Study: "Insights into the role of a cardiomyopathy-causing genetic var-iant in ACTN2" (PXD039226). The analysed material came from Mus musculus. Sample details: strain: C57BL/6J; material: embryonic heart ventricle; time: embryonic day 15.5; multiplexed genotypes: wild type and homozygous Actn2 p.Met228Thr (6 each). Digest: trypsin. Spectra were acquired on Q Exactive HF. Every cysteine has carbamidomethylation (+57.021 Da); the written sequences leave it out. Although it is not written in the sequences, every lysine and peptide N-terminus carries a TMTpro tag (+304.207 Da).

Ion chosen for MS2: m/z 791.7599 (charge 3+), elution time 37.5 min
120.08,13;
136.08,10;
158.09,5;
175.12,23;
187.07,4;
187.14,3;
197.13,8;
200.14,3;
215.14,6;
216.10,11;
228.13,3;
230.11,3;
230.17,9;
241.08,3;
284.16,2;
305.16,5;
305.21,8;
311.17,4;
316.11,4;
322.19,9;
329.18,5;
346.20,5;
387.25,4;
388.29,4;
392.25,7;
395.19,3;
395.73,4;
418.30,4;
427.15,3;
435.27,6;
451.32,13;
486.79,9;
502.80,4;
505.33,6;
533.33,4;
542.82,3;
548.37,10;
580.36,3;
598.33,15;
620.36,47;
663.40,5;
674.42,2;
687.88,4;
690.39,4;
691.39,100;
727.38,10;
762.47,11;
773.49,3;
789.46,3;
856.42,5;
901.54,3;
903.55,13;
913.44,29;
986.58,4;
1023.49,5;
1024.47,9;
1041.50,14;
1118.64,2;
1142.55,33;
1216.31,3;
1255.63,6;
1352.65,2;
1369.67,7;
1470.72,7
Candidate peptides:
* SLDAVITNLTQGEEYLFR	99%
Modified residues: only the fixed ones
Formula: C100[13C]7H170N24[15N]2O34
Calculated monoisotopic mass: 2372.2548 Da
Error: +1.3 ppm
Matched intensity: 79%
Measured neutral mass: 2372.258 Da
Residues the ladder does not order: V5-I6
What each peak is: 175.12 is y1, 322.19 is y2, 435.27 is y3, 598.33 is y4, 727.38 is y5, 856.42 is y6, 913.44 is y7, 1041.50 is y8, 1142.55 is y9, 1255.63 is y10, 1369.67 is y11, 1470.72 is y12, 392.25 is b1, 505.33 is b2, 620.36 is b3, 691.39 is b4, 903.55 is b6, 1118.64 is b8, 158.09 is y1-NH3, 305.16 is y2-NH3, 1023.49 is y8-H2O, 1024.47 is y8-NH3, 1352.65 is y11-NH3, 986.58 is b7-H2O, 663.40 is a4, 187.07 is int. DA, 187.14 is int. IT-CO, 197.13 is int. IT-H2O, 200.14 is int. NL-CO, 215.14 is int. IT, 216.10 is int. TN, 228.13 is int. NL, 230.11 is int. TQ, 311.17 is int. ITN-H2O, 316.11 is int. GEE, 329.18 is int. ITN, 120.08 is F immonium, 136.08 is Y immonium, 305.21 is whole tag